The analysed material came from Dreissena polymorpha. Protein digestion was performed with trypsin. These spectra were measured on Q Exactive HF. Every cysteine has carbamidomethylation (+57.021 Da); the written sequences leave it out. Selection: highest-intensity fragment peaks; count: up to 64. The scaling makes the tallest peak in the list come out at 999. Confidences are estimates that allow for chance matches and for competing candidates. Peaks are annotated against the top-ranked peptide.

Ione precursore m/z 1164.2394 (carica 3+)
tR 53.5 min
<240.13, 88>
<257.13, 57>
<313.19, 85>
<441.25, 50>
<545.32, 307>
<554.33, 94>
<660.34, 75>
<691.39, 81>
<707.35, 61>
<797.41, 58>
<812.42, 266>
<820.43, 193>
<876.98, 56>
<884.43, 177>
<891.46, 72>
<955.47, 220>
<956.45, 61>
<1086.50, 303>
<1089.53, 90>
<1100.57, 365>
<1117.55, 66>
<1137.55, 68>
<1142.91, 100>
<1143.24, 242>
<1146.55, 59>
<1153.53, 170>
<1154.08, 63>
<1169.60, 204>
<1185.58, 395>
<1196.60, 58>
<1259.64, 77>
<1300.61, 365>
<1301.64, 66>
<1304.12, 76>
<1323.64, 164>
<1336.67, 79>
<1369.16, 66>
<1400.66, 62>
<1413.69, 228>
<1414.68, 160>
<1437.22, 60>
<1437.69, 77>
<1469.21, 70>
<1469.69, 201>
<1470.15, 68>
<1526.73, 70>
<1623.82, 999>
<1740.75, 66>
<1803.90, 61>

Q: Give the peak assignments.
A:
545.32  y4+
660.34  y5+
797.41  y6+
884.43  y7+
955.47  y8+
1086.50  y9+
1185.58  y10+
1300.61  y11+
1413.69  y12+
707.35  y12++
1623.82  y14+
812.42  y14++
1169.60  y21++
1400.66  y25++
1469.21  y26++
313.19  b3+
441.25  b4+
554.33  b5+
691.39  b6+
820.43  b7+
891.46  b8+
1153.53  b10+
1323.64  b12+
1089.53  b10-CH4SO+
1146.55  b11-CH4SO+
1259.64  b23-H2O++
1142.91  precursor-CH4SO+++
257.13  int(QQ)
1143.24  precursor-CH4SO+++ iso1

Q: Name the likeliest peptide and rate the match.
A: LAQQLHEAM(ox)DGLGTEEKPIIDVMASHDNKQR - 0.99

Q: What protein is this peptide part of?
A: Annexin (DPMN_098065, A0A9D4R6A9), residues 29 to 59; the same sequence is also encoded elsewhere (other genes: 1).

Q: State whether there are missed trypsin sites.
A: The chain stayed uncut after K29, which makes 1.

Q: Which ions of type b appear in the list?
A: b3, b4, b5, b6, b7, b8, b10 and b12.